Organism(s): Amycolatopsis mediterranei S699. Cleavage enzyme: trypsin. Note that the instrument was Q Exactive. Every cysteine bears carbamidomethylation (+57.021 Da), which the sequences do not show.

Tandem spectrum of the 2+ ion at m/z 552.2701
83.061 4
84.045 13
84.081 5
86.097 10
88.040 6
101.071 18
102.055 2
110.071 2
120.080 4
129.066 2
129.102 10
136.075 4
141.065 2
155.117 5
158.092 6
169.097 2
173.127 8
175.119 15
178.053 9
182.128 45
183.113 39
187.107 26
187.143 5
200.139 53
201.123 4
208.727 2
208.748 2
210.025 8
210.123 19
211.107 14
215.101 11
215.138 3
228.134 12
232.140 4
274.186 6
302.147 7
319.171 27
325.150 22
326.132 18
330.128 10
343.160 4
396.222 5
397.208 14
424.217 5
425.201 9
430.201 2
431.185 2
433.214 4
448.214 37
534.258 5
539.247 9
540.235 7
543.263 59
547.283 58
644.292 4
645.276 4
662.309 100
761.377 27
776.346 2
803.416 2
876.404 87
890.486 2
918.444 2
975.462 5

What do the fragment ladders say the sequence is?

Precursor at m/z 552.2701 and 2+, hence neutral mass 1102.526 Da.

y ions: C-terminus first, starting mass water plus a proton (19.018):
y1 175.119: +156.101 = R
y2 232.140: +57.021 = G
y3 319.171: +87.031 = S
y4 448.214: +129.043 = E
y5 547.283: +99.069 = V
y6 662.309: +115.026 = D
y7 761.377: +99.068 = V
y8 876.404: +115.027 = D
Mass difference, last y ion to MH+: 227.13 = a gap, perhaps A + R, or L/I + N, or Q + V

b series read N-terminus first; origin at a proton (1.007):
b2 228.134: +227.127 = a gap, perhaps A + R, or L/I + N, or Q + V
b3 343.160: +115.026 = D

The steps fix {227.127}DVDVESGR, where a mass stands for residues that they leave open.

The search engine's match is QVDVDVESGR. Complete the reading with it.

227.127 Da is QV, whose residues add up to 227.127.
Its calculated mass is 1102.525 Da, and the precursor gives 1102.526.

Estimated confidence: 99%
Fragment matches: y1 175.119, y2 232.140, y3 319.171, y4 448.214, y5 547.283, y6 662.309, y7 761.377, y8 876.404, b2 228.134, b3 343.160, y1-NH3 158.092, y3-NH3 302.147, y4-H2O 430.201, y4-NH3 431.185, y6-H2O 644.292, b2-H2O 210.123, b2-NH3 211.107, b3-H2O 325.150, b3-NH3 326.132, b4-H2O 424.217, b4-NH3 425.201, b5-H2O 539.247, a1 101.071, a2 200.139, p-H2O++ 543.263, int(VD-CO) 187.107, int(VD) 215.101, int(DVD) 330.128, imm(E-H2O) 84.045, imm(D) 88.040, imm(E) 102.055